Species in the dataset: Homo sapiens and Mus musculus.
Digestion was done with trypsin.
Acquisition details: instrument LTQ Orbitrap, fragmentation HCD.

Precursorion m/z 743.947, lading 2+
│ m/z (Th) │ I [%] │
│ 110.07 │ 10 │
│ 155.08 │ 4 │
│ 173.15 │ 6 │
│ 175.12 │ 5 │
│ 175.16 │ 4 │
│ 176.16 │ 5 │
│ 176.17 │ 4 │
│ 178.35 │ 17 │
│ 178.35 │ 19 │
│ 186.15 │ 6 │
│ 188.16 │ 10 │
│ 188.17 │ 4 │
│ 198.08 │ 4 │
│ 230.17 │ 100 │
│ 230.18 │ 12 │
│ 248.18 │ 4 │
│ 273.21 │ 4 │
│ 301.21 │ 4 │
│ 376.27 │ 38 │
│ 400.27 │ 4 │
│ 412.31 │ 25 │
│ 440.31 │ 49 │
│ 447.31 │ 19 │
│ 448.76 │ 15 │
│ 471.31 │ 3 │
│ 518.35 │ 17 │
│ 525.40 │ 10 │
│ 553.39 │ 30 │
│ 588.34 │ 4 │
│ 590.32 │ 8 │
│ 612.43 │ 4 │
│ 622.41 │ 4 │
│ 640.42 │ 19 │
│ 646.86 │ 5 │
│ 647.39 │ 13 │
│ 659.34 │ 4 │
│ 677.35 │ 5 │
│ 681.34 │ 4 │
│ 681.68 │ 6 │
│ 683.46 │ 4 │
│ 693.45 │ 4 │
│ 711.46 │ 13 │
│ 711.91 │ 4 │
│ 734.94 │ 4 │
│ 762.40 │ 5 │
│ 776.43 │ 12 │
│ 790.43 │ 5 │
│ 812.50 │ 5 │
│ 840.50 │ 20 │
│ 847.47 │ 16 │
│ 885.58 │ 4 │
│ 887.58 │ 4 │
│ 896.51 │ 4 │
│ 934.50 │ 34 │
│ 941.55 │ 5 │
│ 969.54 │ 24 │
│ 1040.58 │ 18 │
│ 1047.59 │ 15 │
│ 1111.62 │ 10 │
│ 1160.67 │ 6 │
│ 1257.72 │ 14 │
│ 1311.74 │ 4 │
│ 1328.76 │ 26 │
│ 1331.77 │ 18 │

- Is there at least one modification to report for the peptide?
  Yes, modified as follows: a TMT 6/10/11-plex tag on the N-terminus and a TMT 6/10/11-plex tag on K10.

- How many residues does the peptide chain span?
  Number of residues: 10.

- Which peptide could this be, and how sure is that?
  (+229.16)-PLLSAEEAAK(+229.16)
Match confidence: confident, 99%

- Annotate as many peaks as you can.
  230.17: cleaved tag
440.31: b2
376.27: y1
934.50: y7
553.39: b3
412.31: a2
969.54: b7
840.50: b6
640.42: b4
447.31: y2
1040.58: b8
518.35: y3
847.47: y6
1047.59: y8
711.46: b5
647.39: y4
776.43: y5
525.40: a3
1111.62: b9
1160.67: y9
812.50: a6
941.55: a7
622.41: b4-18
612.43: a4
734.94: precursor-18^2+
683.46: a5
693.45: b5-18

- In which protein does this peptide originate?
  Staphylococcal nuclease domain-containing protein 1 (Snd1, Q78PY7, Mus musculus), residues 642 to 651.

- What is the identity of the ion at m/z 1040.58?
  m/z 1040.58 is due to b8, that is, the first 8 residues (PLLSAEEA), charge 1+.

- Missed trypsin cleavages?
  The peptide contains none.